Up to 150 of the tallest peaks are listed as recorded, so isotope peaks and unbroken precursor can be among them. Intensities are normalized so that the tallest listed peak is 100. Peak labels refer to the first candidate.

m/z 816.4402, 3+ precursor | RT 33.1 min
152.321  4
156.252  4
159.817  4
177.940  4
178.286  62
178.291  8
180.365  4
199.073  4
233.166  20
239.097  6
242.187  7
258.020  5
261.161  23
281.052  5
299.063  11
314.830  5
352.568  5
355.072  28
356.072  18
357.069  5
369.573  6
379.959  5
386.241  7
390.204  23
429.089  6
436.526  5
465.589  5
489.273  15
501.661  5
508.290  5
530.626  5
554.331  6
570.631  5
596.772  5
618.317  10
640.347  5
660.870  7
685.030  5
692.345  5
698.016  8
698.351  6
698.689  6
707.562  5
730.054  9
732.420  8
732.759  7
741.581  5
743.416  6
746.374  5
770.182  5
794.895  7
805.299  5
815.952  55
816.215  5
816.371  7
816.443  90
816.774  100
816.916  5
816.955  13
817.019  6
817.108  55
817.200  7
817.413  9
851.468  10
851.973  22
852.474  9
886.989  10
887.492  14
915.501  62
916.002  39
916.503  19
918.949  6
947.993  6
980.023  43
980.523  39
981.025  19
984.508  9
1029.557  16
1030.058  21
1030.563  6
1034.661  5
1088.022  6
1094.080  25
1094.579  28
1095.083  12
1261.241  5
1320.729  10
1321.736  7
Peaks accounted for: 386.241 y4; 554.331 y6; 1320.729 y14; 660.870 y14 2+; 851.468 y19 2+; 886.989 y20 2+; 915.501 y21 2+; 980.023 y22 2+; 1029.557 y23 2+; 1094.080 y24 2+; 261.161 b2; 390.204 b3; 489.273 b4; 618.317 b5; 746.374 b7; 233.166 a2; 816.443 prec 3+; 816.774 prec 3+ 13C; 887.492 y20 2+ 13C; 916.002 y21 2+ 13C; 916.503 y21 2+ 13C2; 980.523 y22 2+ 13C; 981.025 y22 2+ 13C2; 1030.058 y23 2+ 13C; 1030.563 y23 2+ 13C2; 1094.579 y24 2+ 13C; 1095.083 y24 2+ 13C2; 1321.736 y14 13C
Putative peptide: IFEVEGAAPAAAPAKQEAAAPAPAAK 0.90
Mods: none; Formula: C110H175N29O34; Peptide ends: one end was not made by the enzyme; Order not fixed by the main ion series: I1-F2, A8-A12, P13-A20, P21-A22, P23-K26

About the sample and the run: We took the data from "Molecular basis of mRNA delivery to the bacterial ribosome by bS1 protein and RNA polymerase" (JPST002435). The origin of the sample is Escherichia coli. The study examines how the 30S ribosomal subunit is recruited to mRNAs by ribosomal protein bS1 and RNA polymerase, combining cryo-EM, single-molecule fluorescence and whole-cell cross-linking mass spectrometry. These runs are peptide size-exclusion fractions of one cross-linked E. coli sample enriched by RNA polymerase (RpoB) pull-down, each injected once or twice. Conditions of this sample: fraction: peptide SEC fraction 7. The proteins were cleaved with trypsin. Instrument and fragmentation method: Orbitrap Fusion Lumos, HCD.